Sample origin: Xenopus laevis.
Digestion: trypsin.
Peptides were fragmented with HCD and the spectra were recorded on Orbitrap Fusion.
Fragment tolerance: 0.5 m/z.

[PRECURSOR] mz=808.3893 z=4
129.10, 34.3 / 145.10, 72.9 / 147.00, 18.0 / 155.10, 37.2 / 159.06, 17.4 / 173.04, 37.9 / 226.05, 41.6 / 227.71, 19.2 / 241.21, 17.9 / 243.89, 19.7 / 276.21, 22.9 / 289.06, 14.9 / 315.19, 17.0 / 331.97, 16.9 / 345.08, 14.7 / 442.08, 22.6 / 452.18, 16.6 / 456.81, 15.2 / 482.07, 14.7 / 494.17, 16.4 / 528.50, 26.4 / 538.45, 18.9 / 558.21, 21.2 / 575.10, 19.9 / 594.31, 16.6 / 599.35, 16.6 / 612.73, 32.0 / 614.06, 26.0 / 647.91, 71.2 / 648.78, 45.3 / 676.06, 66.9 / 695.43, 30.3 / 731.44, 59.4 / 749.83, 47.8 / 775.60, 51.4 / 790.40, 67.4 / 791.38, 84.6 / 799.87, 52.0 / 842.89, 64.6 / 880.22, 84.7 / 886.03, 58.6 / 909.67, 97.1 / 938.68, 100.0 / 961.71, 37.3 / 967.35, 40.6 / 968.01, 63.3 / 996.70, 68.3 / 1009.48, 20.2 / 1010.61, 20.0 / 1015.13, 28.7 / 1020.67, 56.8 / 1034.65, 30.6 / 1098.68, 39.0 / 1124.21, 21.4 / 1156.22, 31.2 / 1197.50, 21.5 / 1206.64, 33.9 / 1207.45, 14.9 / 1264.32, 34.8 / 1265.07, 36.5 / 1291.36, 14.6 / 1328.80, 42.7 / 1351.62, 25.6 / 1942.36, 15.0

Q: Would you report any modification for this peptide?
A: No modifications to list.

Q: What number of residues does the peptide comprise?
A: A total of 30 residues.

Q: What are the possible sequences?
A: ATASSSAQDTDQHLAEHEGPPLTEQRQPTK 0.99

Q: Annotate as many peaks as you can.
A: y1 = 147.00, y3 = 345.08, y5++ = 315.19, y8++ = 494.17, y10++ = 599.35, y11++ = 647.91, y12 = 1351.62, y18++ = 1034.65, y19++ = 1098.68, y20++ = 1156.22, y21++ = 1206.64, y22++ = 1264.32, y23+++ = 886.03, y25+++ = 938.68, y27+++ = 996.70, b2 = 173.04, b3 = 243.89, y1-H2O = 129.10, b2-H2O = 155.10, b3-H2O = 226.05, b7-H2O = 558.21, a2 = 145.10, y16++ or y24+++ = 909.67, y10 or y21-H2O++ = 1197.50

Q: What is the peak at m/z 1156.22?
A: m/z 1156.22 is due to y20++, that is, the last 20 residues (DQHLAEHEGPPLTEQRQPTK), charge 2+.

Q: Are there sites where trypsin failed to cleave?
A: Uncut after R26; total 1.

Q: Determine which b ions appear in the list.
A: b2 and b3.